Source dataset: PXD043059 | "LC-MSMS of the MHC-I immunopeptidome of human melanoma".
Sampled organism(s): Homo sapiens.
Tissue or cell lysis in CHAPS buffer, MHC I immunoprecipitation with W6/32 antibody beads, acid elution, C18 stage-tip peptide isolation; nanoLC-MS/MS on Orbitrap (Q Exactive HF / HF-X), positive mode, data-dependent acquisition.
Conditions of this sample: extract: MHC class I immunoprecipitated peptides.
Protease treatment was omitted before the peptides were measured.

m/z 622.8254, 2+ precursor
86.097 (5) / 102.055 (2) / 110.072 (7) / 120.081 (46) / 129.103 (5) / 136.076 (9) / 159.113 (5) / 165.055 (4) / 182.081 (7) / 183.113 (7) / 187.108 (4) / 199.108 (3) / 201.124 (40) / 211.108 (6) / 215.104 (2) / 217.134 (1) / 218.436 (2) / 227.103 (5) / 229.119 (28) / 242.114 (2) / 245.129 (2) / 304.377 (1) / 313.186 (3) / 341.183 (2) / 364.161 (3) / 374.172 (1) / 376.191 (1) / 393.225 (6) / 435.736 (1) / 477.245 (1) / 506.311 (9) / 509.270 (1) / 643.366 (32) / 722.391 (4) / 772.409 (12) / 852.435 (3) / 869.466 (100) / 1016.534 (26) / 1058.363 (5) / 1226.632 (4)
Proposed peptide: EVFPEHLARF (very strong, 99%)
Chemical formula: C59H85N15O15
Theoretical neutral mass: 1243.6350 Da
Bonds covered: 6 of 9
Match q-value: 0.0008
Marked peaks: 393.225 -> y3, 506.311 -> y4, 643.366 -> y5, 772.409 -> y6, 869.466 -> y7, 1016.534 -> y8, 229.119 -> b2, 376.191 -> b3, 852.435 -> b7, 211.108 -> b2-H2O, 102.055 -> a1, 201.124 -> a2, 199.108 -> int(PE-CO), 217.134 -> int(FP-CO), 227.103 -> int(PE), 245.129 -> int(FP), 364.161 -> int(PEH), 374.172 -> int(FPE), 477.245 -> int(PEHL), 86.097 -> immonium L/I, 110.072 -> immonium H, 120.081 -> immonium F